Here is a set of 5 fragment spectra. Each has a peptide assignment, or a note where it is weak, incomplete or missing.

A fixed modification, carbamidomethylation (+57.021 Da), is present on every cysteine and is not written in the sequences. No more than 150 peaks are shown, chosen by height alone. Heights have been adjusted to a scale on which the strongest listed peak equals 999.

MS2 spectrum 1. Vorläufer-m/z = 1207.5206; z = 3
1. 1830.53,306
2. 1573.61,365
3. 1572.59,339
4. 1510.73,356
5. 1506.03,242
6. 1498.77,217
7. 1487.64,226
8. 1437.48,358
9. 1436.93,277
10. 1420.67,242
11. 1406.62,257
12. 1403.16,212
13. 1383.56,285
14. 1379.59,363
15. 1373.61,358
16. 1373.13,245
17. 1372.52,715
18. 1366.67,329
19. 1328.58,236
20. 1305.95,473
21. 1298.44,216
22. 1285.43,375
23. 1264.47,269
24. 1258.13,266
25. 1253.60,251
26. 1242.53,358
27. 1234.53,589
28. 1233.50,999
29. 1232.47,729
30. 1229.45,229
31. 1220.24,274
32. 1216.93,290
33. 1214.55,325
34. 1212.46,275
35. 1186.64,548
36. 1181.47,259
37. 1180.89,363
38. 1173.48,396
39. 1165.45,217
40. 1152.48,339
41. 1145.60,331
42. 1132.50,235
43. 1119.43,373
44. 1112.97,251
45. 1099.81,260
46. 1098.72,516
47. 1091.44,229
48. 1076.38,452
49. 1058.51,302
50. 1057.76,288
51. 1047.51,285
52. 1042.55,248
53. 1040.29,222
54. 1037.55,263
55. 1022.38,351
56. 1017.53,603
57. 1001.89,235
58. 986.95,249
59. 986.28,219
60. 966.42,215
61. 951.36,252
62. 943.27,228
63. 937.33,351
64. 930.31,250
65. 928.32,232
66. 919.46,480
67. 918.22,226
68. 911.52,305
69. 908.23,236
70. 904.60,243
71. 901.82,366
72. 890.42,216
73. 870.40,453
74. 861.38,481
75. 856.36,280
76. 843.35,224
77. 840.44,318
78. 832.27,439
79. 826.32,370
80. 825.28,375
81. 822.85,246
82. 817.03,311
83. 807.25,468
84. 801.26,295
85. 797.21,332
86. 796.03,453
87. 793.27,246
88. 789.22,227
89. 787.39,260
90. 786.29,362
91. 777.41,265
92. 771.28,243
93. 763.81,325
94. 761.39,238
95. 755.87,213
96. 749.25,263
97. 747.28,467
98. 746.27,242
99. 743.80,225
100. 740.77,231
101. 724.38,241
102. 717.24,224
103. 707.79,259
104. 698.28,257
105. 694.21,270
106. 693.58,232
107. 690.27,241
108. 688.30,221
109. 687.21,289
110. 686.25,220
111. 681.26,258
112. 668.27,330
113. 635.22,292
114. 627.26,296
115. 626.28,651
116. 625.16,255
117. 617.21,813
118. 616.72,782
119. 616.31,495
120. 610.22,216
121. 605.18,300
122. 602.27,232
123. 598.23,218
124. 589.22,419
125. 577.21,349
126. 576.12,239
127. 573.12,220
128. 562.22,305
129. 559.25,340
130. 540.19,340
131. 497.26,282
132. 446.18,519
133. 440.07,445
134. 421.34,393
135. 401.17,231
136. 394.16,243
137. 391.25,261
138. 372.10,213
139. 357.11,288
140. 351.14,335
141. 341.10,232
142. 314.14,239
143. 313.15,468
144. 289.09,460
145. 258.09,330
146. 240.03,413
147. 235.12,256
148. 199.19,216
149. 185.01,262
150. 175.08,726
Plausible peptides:
1) EAGDDEAHPMDEDFIQALSLGM[+15.9949]PNCGGMGIGVDR, low, 60%
2) EAGDDEAHPM[+15.9949]DEDFIQALSLGMPNCGGMGIGVDR, very low, 25%
Localization is not certain.
Observed mass: 3619.540 Da
Peaks accounted for for the first candidate: 175.08 -> y(1) | 240.03 -> b(3)-H2O | 258.09 -> b(3) | 372.10 -> y(3)-NH3 | 446.18 -> y(4) | 559.25 -> y(5) | 616.31 -> y(6) | 616.72 -> y(12)^2+ | 617.21 -> b(6) | 690.27 -> y(13)^2+ | 747.28 -> y(7) | 807.25 -> b(8)-H2O | 825.28 -> b(8) | 843.35 -> y(9)-H2O | 861.38 -> y(9) | 1232.47 -> y(12) | 1379.59 -> y(13) | 1437.48 -> b(27)^2+

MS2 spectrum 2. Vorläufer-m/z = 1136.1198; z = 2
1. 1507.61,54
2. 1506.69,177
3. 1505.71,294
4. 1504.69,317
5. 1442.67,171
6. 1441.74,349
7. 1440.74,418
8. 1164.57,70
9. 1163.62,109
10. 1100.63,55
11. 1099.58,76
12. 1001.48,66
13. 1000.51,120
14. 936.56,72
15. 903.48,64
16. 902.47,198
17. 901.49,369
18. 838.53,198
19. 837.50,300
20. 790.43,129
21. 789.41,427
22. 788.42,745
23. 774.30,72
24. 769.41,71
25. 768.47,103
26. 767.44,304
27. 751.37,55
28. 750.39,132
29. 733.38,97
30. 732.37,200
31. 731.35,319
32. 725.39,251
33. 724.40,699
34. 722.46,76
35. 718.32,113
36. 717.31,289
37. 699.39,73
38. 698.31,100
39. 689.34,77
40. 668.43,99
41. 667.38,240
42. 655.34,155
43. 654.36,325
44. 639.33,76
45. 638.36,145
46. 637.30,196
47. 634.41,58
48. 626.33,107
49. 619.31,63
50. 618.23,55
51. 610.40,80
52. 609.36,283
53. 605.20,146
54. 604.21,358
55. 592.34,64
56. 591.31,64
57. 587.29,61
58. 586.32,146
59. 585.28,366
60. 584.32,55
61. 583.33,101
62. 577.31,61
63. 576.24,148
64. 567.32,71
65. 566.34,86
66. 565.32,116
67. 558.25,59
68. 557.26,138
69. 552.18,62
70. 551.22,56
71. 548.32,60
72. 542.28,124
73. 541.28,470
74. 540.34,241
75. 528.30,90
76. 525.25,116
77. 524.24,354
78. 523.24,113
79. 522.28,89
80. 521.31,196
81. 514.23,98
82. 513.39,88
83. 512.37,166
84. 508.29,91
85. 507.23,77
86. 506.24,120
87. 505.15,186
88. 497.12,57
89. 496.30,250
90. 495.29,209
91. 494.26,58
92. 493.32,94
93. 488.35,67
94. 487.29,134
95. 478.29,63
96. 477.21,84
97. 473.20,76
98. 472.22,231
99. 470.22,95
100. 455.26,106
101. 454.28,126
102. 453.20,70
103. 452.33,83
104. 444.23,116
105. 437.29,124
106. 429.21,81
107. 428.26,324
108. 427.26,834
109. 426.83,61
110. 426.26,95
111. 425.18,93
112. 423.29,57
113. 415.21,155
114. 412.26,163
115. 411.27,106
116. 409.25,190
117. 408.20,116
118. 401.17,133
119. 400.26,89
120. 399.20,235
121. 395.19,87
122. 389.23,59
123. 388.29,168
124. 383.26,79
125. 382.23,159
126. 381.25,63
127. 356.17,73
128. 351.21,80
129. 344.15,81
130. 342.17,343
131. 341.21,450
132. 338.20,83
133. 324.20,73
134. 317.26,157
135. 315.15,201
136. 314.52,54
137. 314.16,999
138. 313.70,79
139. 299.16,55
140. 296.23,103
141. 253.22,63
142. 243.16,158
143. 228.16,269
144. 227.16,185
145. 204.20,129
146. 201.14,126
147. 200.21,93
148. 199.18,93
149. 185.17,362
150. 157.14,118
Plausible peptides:
1) LAELINLPEDYVIGPM[+15.9949]VAIGK, high, 99%
Monoisotopic mass: 2270.2232 Da; Precursor mass error: +0.8 ppm; Bonds covered: 16 of 20; Observed mass: 2270.225 Da
Peaks accounted for: 157.14 -> a(2) | 185.17 -> b(2) | 204.20 -> y(2) | 296.23 -> b(3)-H2O | 299.16 -> y(3)-H2O | 314.16 -> b(3) | 317.26 -> y(3) | 388.29 -> y(4) | 389.23 -> y(4) isotope | 399.20 -> a(4) | 409.25 -> b(4)-H2O | 427.26 -> b(4) | 428.26 -> b(4) isotope | 487.29 -> y(5) | 512.37 -> a(5) | 540.34 -> b(5) | 626.33 -> a(6) | 634.41 -> y(6) | 637.30 -> b(6)-NH3 | 654.36 -> b(6) | 655.34 -> b(6) isotope | 731.35 -> y(7) | 750.39 -> b(7)-NH3 | 751.37 -> b(7)-NH3 isotope | 767.44 -> b(7) | 768.47 -> b(7) isotope | 788.42 -> y(8) | 789.41 -> y(8) isotope | 901.49 -> y(9) | 902.47 -> y(9) isotope | 1000.51 -> y(10) | 1001.48 -> y(10) isotope | 1163.62 -> y(11) | 1164.57 -> y(11) isotope | 1504.69 -> y(14) | 1505.71 -> y(14) isotope

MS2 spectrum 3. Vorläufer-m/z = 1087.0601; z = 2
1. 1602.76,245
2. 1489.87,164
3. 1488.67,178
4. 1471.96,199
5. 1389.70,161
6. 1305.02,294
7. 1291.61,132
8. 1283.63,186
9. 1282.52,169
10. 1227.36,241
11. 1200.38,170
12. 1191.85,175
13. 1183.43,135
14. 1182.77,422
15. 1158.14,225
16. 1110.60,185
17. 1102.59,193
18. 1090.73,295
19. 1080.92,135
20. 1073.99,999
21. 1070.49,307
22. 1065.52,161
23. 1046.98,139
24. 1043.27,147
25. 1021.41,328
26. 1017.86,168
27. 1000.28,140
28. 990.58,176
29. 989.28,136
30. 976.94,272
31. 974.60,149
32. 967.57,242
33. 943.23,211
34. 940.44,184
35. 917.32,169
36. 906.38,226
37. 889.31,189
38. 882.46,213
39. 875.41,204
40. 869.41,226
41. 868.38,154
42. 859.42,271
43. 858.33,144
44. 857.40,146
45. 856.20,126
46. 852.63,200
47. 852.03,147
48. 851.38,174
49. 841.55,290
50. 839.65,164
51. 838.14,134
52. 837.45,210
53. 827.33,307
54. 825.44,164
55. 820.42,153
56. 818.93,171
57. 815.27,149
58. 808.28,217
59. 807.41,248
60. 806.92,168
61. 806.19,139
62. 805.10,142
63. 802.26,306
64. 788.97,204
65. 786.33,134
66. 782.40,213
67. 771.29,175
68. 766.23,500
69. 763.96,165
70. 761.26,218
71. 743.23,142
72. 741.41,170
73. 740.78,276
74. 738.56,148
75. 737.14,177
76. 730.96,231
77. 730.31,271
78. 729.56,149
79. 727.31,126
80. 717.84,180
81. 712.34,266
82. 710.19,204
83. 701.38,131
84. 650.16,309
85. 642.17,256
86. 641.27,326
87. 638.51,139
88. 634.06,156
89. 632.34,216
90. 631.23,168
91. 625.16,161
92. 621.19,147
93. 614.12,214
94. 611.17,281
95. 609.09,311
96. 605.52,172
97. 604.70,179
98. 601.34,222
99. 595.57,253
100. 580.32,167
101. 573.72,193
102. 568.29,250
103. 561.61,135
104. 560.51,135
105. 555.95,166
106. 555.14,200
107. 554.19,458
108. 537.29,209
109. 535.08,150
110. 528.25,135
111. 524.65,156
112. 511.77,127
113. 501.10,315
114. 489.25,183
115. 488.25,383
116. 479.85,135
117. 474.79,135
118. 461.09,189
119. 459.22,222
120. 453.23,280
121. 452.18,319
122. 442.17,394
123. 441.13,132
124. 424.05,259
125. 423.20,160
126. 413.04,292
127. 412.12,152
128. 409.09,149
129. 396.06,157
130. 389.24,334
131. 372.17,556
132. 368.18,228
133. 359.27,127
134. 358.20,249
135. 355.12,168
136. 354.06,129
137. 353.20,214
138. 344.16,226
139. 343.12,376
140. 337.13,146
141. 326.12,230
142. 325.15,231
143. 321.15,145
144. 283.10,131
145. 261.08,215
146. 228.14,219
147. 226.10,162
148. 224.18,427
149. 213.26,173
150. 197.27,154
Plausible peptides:
1) IDNQTITTSENVQQIVQNK, fairly high, 90%
Monoisotopic mass: 2172.1022 Da; Precursor mass error: +1.6 ppm; Bonds covered: 10 of 18; Observed mass: 2172.106 Da
Peaks accounted for: 261.08 -> y(2) | 325.15 -> b(3)-H2O | 343.12 -> b(3) | 372.17 -> y(3)-NH3 | 389.24 -> y(3) | 488.25 -> y(4) | 554.19 -> b(5)-H2O | 601.34 -> y(5) | 729.56 -> y(6) | 786.33 -> b(7) | 857.40 -> y(7) | 859.42 -> a(8) | 869.41 -> b(8)-H2O | 1070.49 -> y(9) | 1488.67 -> y(13) | 1489.87 -> y(13) isotope

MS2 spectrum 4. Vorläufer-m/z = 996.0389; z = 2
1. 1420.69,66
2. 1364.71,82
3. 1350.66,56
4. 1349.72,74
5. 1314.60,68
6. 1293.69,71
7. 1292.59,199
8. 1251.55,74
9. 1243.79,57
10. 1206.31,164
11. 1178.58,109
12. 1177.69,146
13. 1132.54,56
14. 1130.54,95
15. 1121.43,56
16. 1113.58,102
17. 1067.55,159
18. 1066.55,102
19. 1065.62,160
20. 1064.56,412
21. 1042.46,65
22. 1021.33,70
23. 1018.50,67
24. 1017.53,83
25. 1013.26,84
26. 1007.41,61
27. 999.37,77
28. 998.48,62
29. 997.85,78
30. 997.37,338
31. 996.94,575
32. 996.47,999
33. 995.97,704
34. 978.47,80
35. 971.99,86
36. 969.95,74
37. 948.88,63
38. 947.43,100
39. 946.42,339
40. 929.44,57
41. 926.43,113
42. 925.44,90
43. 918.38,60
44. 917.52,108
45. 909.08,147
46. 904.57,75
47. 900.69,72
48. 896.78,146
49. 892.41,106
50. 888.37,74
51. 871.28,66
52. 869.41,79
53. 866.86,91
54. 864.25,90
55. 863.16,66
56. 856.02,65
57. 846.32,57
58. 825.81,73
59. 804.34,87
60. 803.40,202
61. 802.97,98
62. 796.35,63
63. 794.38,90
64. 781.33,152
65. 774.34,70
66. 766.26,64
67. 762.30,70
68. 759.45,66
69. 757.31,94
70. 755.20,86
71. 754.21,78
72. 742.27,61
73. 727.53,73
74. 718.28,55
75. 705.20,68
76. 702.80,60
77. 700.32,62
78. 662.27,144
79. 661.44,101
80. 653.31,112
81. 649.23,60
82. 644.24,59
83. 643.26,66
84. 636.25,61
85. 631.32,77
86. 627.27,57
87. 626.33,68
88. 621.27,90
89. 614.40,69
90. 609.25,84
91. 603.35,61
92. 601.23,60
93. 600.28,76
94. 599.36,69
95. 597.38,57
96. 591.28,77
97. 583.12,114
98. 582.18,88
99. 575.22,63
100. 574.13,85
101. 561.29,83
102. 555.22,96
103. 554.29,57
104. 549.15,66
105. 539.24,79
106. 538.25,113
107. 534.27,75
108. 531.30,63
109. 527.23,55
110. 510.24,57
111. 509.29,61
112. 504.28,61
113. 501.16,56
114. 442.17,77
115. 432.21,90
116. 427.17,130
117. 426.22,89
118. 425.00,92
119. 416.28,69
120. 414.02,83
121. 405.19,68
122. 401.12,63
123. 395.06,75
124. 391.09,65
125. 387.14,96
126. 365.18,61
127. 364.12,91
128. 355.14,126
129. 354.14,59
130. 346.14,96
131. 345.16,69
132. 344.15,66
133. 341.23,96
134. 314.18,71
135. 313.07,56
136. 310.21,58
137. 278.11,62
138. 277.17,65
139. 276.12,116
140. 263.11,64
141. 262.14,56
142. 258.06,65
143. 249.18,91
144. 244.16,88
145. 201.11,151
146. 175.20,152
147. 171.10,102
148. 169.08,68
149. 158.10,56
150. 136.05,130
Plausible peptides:
1) SLGEVRPVIDAGGLFAYAR, fairly high, 85%
Monoisotopic mass: 1990.0636 Da; Precursor mass error: -0.2 ppm; Bonds covered: 8 of 18; Observed mass: 1990.063 Da
Peaks accounted for: 136.05 -> imm Y | 175.20 -> y(1) | 201.11 -> b(2) | 258.06 -> b(3) | 387.14 -> b(4) | 614.40 -> a(6) | 803.40 -> y(15)^2+ | 909.08 -> b(18)^2+ | 925.44 -> y(9) | 1251.55 -> b(13) | 1349.72 -> y(13) | 1350.66 -> y(13) isotope | 1364.71 -> b(14)

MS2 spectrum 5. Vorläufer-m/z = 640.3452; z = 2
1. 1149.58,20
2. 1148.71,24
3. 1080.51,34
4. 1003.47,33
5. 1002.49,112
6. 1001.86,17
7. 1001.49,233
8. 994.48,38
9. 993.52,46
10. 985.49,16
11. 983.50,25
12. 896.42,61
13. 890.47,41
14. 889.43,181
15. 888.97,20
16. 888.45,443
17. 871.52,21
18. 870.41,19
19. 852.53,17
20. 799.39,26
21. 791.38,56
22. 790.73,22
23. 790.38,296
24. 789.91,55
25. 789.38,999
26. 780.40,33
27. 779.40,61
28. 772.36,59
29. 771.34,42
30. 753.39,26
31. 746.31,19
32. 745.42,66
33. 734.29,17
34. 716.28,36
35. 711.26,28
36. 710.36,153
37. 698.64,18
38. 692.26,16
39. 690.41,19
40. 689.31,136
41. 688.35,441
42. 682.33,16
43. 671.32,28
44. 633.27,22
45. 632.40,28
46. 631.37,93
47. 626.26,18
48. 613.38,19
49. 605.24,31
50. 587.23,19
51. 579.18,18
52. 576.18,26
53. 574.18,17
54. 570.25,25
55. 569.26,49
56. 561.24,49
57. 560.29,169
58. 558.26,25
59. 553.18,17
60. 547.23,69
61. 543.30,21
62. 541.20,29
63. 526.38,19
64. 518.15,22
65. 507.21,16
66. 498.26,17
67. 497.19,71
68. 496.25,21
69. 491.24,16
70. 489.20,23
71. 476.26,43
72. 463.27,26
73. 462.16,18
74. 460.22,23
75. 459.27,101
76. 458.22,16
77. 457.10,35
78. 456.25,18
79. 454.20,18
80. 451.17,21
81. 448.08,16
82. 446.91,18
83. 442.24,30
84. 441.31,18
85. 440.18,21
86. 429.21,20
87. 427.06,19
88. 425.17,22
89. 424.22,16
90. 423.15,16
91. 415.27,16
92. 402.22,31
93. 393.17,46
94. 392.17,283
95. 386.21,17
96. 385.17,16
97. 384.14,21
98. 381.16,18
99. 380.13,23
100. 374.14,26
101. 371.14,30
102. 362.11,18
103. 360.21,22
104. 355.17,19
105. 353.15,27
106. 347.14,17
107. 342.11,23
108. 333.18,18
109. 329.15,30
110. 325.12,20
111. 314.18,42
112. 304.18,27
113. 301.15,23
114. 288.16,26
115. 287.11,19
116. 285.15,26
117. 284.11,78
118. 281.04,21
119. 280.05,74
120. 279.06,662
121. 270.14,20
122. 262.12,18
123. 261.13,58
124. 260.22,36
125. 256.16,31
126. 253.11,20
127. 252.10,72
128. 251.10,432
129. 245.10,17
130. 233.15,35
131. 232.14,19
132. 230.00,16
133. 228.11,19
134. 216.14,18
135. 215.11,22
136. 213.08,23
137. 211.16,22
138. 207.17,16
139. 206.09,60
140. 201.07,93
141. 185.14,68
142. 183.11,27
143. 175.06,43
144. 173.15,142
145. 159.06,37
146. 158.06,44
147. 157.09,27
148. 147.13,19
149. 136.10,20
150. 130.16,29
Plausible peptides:
1) MFLVTGATGGLGR, high, 99%
Monoisotopic mass: 1278.6754 Da; Precursor mass error: +0.3 ppm; Bonds covered: 9 of 12; Observed mass: 1278.676 Da
Peaks accounted for: 157.09 -> y(1)-H2O | 158.06 -> y(1)-NH3 | 175.06 -> y(1) | 215.11 -> y(2)-NH3 | 251.10 -> a(2) | 261.13 -> b(2)-H2O | 279.06 -> b(2) | 374.14 -> b(3)-H2O | 392.17 -> b(3) | 393.17 -> b(3) isotope | 402.22 -> y(4) | 442.24 -> y(5)-NH3 | 459.27 -> y(5) | 460.22 -> y(5) isotope | 463.27 -> a(4) | 543.30 -> y(6)-NH3 | 560.29 -> y(6) | 561.24 -> y(6) isotope | 671.32 -> y(8)-NH3 | 688.35 -> y(8) | 689.31 -> y(8) isotope | 771.34 -> y(9)-H2O | 772.36 -> y(9)-NH3 | 789.38 -> y(9) | 888.45 -> y(10) | 983.50 -> y(11)-H2O | 1001.49 -> y(11) | 1148.71 -> y(12) | 1149.58 -> y(12) isotope

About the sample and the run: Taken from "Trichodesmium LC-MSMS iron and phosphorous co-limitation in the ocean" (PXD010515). The sample comes from Trichodesmium erythraeum IMS101. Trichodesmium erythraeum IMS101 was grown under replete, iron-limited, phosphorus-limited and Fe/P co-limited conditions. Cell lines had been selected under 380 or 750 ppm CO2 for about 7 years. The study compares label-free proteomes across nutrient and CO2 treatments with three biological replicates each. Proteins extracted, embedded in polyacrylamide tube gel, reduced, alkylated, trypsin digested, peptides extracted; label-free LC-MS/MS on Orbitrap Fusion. Recorded for this sample: strain: IMS101. The sample was digested using trypsin. Analysis was carried out on Orbitrap Fusion. MS2 resolution: low (0.5 m/z tolerance).